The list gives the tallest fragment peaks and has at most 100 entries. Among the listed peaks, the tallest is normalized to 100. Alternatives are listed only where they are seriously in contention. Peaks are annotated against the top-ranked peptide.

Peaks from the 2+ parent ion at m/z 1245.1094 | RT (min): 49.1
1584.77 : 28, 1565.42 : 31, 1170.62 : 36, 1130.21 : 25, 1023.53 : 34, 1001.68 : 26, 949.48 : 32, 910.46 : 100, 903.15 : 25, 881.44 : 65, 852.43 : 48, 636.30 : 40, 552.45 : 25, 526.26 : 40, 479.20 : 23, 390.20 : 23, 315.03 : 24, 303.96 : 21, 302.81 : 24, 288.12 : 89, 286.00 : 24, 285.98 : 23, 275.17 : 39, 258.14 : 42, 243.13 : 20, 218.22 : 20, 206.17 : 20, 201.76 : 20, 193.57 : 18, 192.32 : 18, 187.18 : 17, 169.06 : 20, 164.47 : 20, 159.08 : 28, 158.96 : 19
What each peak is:
ion	m/z
b2	159.08
internal EL	243.13
y2-NH3	258.14
y2	275.17
b3	288.12
y3	390.20
internal PPPAY	526.26
internal PFYID	636.30
y14++	881.44
y7	910.46
y8	1023.53
y9	1170.62
Possible identities:
#1 TGELETPPPAYYFLPFYIDQK (90%)
Modified residues: none
Elemental formula: C121H169N23O34
Backbone bonds with an ion: 8 of 20
Protein: Uncharacterized protein (Fjoh_1153, A5FKT6)
Protein's organism: Flavobacterium johnsoniae
Neutral mass: 2488.204 Da

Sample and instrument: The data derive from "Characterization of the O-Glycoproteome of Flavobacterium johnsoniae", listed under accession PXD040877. The biological material was derived from Flavobacterium johnsoniae UW101. Conditions of this sample: strain: UW101; material: soluble fraction; extract: SDS-PAGE gel bands, trypsin digest. Proteins were subjected to digestion with trypsin. Measurements were performed with Orbitrap Fusion Lumos as the instrument.